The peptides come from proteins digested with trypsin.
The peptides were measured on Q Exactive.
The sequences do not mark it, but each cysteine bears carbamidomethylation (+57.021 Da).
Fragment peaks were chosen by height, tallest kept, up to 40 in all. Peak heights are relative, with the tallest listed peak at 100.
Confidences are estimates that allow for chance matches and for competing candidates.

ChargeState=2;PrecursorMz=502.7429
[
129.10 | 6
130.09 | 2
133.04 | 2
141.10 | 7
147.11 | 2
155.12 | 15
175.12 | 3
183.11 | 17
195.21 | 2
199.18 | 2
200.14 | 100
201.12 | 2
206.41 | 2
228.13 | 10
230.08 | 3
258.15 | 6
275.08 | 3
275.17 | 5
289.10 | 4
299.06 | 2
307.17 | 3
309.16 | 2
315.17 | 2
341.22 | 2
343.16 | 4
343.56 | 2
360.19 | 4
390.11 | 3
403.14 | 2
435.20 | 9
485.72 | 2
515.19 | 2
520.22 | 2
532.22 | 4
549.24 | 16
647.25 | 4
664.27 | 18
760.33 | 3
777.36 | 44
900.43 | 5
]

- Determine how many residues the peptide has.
  8 amino acid residues.

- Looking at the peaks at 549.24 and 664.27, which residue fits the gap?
  The gap comes to 115.03. The residue that fits is aspartate (D), residue mass 115.03.

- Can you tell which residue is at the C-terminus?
  Lysine [K].

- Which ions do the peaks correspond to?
  - y1-H2O, 129.10
- y1-NH3, 130.09
- immonium C(cam), 133.04
- y1, 147.11
- a2, 200.14
- b2, 228.13
- DN internal, 230.08
- y2-NH3, 258.15
- NC internal, 275.08
- y2, 275.17
- CQ internal, 289.10
- b3, 341.22
- LDN internal, 343.16
- DNC internal, 390.11
- NCQ internal, 403.14
- y3, 435.20
- y4-NH3, 532.22
- y4, 549.24
- y5-NH3, 647.25
- y5, 664.27
- y6-NH3, 760.33
- y6, 777.36

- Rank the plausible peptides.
  NILDNCQK
Estimated confidence: very high

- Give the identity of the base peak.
  m/z 200.14 is labelled a2, which refers to the first 2 residues (NI), charge 1+, minus CO.

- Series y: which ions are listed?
  y1, y2, y3, y4, y5 and y6.